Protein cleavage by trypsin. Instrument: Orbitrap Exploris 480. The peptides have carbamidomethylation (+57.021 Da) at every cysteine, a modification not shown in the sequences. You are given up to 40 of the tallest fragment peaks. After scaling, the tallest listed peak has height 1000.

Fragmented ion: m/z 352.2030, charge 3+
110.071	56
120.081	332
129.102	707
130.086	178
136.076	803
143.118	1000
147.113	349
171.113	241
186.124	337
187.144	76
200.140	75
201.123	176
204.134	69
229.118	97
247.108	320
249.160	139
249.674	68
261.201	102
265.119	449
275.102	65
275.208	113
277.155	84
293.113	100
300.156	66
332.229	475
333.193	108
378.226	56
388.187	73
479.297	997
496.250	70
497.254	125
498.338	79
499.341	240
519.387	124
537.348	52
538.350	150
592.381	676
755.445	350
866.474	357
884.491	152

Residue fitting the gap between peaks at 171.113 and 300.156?
Gap: 129.043 | Match: glutamate (E) | Residue mass: 129.043

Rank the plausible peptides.
AVEYLFGKK (0.99)

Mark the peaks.
* 147.113 = y1
* 275.208 = y2
* 332.229 = y3
* 479.297 = y4
* 592.381 = y5
* 755.445 = y6
* 378.226 = y6++
* 884.491 = y7
* 171.113 = b2
* 300.156 = b3
* 129.102 = y1-H2O
* 130.086 = y1-NH3
* 866.474 = y7-H2O
* 143.118 = a2
* 186.124 = int GK
* 201.123 = int VE-CO
* 229.118 = int VE
* 249.160 = int YL-CO
* 265.119 = int EY-CO
* 275.102 = int EY-H2O
* 277.155 = int YL
* 293.113 = int EY
* 333.193 = int FGK
* 120.081 = F immonium
* 136.076 = Y immonium

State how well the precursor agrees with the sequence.
m/z calculated: 352.2026. Resulting error: +1.2 ppm.

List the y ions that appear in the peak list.
y1, y2, y3, y4, y5, y6 and y7.

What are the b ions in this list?
b2 and b3.